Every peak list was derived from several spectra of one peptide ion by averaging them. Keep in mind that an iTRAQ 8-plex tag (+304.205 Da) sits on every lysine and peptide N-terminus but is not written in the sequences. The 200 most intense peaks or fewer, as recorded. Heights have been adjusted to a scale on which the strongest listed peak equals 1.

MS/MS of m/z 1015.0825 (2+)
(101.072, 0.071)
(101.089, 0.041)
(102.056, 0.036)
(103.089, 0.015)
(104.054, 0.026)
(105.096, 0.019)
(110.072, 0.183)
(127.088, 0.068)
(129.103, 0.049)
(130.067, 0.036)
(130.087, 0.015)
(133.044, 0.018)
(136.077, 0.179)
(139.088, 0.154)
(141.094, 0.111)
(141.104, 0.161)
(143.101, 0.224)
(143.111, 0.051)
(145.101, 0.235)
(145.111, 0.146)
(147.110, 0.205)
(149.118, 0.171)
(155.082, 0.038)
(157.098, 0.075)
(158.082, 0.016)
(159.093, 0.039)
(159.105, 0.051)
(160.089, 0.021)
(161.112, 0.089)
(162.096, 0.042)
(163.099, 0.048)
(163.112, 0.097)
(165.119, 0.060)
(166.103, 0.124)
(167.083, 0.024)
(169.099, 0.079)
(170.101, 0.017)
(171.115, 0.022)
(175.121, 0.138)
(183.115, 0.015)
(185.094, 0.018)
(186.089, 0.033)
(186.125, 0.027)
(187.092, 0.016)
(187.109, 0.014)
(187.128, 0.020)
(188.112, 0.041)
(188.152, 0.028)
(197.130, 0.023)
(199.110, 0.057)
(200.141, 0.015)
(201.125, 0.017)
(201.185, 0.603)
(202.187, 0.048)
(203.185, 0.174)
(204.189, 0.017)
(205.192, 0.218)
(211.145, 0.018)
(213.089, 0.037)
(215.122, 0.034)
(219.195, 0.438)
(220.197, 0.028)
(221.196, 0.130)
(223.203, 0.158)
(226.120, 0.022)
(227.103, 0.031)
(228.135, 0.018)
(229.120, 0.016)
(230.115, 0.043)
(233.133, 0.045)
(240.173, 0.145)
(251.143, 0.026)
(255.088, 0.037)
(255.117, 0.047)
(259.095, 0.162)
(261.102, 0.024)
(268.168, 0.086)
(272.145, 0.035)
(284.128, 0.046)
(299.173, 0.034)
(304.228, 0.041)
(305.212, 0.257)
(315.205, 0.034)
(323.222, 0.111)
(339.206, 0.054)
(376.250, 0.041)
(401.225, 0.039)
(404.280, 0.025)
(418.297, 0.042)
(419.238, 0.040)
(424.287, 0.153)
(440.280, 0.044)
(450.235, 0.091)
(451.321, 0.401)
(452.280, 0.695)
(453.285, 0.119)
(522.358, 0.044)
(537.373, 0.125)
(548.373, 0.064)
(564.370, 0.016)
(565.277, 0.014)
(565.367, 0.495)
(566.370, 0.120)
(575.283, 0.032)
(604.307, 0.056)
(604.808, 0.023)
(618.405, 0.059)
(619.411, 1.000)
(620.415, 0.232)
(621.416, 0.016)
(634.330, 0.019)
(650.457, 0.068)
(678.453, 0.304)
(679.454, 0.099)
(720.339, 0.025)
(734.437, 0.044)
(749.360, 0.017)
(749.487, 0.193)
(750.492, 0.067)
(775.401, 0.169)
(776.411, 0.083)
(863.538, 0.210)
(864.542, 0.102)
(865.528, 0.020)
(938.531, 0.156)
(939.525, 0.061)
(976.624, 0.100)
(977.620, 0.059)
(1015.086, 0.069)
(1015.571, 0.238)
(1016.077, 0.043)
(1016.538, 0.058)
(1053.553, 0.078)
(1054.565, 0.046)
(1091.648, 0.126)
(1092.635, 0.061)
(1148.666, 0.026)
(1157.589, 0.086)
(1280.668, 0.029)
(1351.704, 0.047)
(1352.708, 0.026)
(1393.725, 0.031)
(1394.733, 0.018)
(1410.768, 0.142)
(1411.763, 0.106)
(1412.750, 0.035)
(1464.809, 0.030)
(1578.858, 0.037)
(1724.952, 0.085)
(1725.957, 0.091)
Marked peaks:
DPA internal 284.128
LAN internal 299.173
intact tag 305.212
a_1 424.287
y_1 451.321
b_1 452.280
b_1 iso1 453.285
y_2 522.358
a_2 537.373
b_2 565.367
b_2 iso1 566.370
y_3 619.411
y_3 iso1 620.415
y_3 iso2 621.416
a_3 650.457
b_3 678.453
b_3 iso1 679.454
y_4 734.437
b_4 749.487
b_4 iso1 750.492
b_5 863.538
b_5 iso1 864.542
y_6 938.531
y_6 iso1 939.525
b_6 976.624
b_6 iso1 977.620
prec(2+) 1015.086
y_7 1053.553
y_7 iso1 1054.565
b_7 1091.648
b_7 iso1 1092.635
b_8 1148.666
y_9 1280.668
y_10 1351.704
y_10 iso1 1352.708
b_10-17 1393.725
b_10-17 iso1 1394.733
b_10 1410.768
b_10 iso1 1411.763
b_10 iso2 1412.750
y_11 1464.809
b_12 1578.858
Likeliest peptide: FLLANLN(deam)GFDPAK
Confidence in the match: confident
Source protein: Isoleucine--tRNA ligase (ileS, P00956); Protein positions: 661-673; Residues the ladder does not order: none

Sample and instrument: Organism(s): Escherichia coli. Frag. method: HCD.